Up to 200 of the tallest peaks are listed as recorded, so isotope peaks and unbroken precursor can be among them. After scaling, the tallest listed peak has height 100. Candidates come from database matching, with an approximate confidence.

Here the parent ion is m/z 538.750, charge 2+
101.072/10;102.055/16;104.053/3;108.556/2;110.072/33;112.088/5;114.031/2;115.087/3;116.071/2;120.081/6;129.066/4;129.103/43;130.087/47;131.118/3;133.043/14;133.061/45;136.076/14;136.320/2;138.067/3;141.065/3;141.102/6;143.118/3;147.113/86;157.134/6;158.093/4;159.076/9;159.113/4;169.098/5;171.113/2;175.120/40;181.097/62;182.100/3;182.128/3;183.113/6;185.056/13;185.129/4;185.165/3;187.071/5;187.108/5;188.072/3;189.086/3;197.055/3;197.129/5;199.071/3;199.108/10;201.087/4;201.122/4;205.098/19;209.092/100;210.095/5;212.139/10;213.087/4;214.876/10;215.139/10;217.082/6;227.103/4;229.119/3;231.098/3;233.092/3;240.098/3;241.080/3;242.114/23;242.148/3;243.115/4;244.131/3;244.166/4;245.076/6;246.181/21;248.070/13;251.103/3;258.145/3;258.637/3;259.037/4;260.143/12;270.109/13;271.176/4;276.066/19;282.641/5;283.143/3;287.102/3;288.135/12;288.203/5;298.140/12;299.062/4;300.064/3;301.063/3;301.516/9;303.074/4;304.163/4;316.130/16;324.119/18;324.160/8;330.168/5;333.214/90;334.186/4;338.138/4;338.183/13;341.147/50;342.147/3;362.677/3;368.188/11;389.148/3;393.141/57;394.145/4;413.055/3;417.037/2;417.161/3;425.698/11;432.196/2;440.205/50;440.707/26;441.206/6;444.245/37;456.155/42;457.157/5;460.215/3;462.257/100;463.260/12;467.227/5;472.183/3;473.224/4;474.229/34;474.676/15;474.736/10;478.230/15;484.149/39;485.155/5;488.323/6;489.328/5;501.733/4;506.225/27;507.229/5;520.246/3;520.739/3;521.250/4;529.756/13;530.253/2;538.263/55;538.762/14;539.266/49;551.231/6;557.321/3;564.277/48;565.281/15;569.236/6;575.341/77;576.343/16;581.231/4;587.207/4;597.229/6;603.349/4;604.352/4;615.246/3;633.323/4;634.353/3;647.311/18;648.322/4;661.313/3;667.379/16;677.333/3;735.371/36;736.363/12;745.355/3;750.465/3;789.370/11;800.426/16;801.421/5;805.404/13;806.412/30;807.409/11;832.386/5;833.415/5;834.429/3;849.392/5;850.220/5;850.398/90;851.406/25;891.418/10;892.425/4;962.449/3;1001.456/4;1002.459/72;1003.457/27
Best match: EPDC(+57.02)LESVK
Conf.: 0.99
PTMs: carbamidomethylation on C4
Share of listed intensity explained: 41%
Backbone bonds with an ion: 8 of 8
Peak assignments: y(4) (462.26), b(2)-H2O (209.09), y(3) (333.21), y(7) (850.40), y(1) (147.11), y(5) (575.34), y(1)-NH3 (130.09), y(1)-H2O (129.10), b(4)-H2O (484.15), y(4)-H2O (444.25), y(6) (735.37), y(8)++ (474.23), y(7) iso1 (851.41), y(2) (246.18), internal DC(+57.02) (276.07), b(3)-H2O (324.12), y(5) iso1 (576.34), a(1) (102.06), immonium C(cam) (133.04), internal DC(+57.02)-CO (248.07), y(4) iso1 (463.26), y(6)++ (368.19), y(7)++ (425.70), a(2) (199.11), b(5)-H2O (597.23), internal ES (217.08), y(7)-H2O (832.39), internal SV-H2O (169.10), internal SV (187.11), b(4)-H2O iso1 (485.16), internal LES (330.17), b(2)-H2O iso1 (210.10), b(2) (227.10), internal PD (213.09), internal SV-CO (159.11), internal DC(+57.02)L (389.15), internal ES-CO (189.09), b(5) (615.25), internal ES-H2O (199.07)

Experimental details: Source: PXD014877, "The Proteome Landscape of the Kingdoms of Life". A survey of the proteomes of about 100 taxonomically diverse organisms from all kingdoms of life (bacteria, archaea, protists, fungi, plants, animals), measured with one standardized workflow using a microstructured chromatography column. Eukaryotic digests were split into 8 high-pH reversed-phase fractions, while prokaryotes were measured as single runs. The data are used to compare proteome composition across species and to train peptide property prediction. Recorded for this sample: organism: Gallus gallus; fraction: high-pH fraction 7. Proteolysis was carried out with trypsin. How were the spectra acquired? On Q Exactive, using HCD.